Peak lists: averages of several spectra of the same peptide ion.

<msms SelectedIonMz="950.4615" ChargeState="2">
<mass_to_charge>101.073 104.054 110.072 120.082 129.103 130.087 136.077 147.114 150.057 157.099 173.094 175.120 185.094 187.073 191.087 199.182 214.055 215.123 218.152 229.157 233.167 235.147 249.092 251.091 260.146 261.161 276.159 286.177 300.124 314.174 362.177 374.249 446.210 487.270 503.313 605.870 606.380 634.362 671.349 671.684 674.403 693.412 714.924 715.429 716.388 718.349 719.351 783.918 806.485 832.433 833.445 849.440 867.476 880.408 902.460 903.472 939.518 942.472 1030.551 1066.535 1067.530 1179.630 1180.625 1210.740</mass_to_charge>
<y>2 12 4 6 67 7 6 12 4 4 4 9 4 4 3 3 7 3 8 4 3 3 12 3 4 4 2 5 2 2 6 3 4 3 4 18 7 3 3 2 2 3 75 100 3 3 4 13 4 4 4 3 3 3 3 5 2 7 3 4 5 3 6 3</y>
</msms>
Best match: GEM(+15.99)PSDFDAKAKEFIAK [probable, 90%]
Calculated monoisotopic mass: 1898.9084 Da; Matched intensity: 26%; Bond coverage: 7 of 16; From protein: Transketolase 1 (tktA, P27302); Protein's organism: Escherichia coli
Explained peaks: y1-H2O = 129.103; y14 2+ = 783.918; imm. M = 104.054; y1 = 147.114; y2 = 218.152; y1-NH3 = 130.087; imm. F = 120.082; y7 = 806.485; y9 2+ = 503.313; b2 = 187.073; y11 2+ = 634.362

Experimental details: The sample was sourced from Escherichia coli. The technique used to fragment the peptides was HCD.